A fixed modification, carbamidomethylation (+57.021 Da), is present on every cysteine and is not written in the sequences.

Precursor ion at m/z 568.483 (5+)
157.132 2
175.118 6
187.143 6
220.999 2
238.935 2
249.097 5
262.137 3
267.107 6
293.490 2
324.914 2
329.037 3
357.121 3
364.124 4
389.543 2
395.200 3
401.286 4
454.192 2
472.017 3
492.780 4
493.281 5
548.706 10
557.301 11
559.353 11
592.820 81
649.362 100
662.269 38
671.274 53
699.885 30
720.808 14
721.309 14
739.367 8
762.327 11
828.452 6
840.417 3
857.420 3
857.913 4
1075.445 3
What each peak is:
175.118,y1
401.286,y3
559.353,y5
828.452,y8
492.780,y9^2
557.301,y10^2
592.820,y11^2
649.362,y12^2
699.885,y13^2
267.107,b2
671.274,b11^2
720.808,b12^2
249.097,b2-H2O
364.124,b3-H2O
548.706,b9-H2O^2
662.269,b11-H2O^2
762.327,b13-H2O^2
493.281,y9^2 iso1
721.309,b12^2 iso1
Peptide candidates:
1) EHDCETERGINVTLAERGPDGTLIR, 90%
Taxon: Mycolicibacterium smegmatis

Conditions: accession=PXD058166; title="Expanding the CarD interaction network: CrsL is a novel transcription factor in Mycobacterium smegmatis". The specimen is from Mycolicibacterium smegmatis. Sample details: material: cells; genotype: CarD-FLAG; treatment: anhydrotetracycline induction; dose: 1 ng/mL anhydrotetracycline; time: exponential phase (6 h); medium: Middlebrook 7H9 with 0.2% glycerol and 0.05% Tween 80; extract: anti-FLAG immunoprecipitation eluate. For digestion, trypsin was used. Run on Orbitrap Fusion Lumos, fragmented with HCD.